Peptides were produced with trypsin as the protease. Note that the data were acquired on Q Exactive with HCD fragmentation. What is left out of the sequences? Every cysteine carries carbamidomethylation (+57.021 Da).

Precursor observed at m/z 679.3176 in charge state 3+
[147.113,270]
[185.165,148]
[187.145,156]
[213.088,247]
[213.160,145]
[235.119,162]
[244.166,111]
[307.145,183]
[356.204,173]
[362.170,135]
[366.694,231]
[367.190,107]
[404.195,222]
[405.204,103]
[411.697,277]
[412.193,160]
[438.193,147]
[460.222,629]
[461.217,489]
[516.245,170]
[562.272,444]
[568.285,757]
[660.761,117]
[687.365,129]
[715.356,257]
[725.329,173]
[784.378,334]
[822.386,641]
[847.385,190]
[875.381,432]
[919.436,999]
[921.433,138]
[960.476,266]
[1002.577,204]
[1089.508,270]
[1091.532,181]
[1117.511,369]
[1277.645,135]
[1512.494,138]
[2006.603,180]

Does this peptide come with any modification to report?
No modifications to list.

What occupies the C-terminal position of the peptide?
The residue is lysine (K).

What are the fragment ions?
919.44 y8+ | 568.29 b5+ | 822.39 y7+ | 460.22 y8++ | 461.22 y4+ | 562.27 y5+ | 875.38 b7+ | 1117.51 b9+ | 411.70 y7++ | 147.11 y1+ | 715.36 b6+ | 213.09 int(PD) | 404.20 y3+ | 847.39 a7+ | 307.15 y2+ | 356.20 b3+ | 725.33 y6+ | 516.25 int(PPYTG) | 438.19 b7++ | 362.17 int(PYT)

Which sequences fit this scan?
AQRPDFCLEPPYTGPCK (almost certain)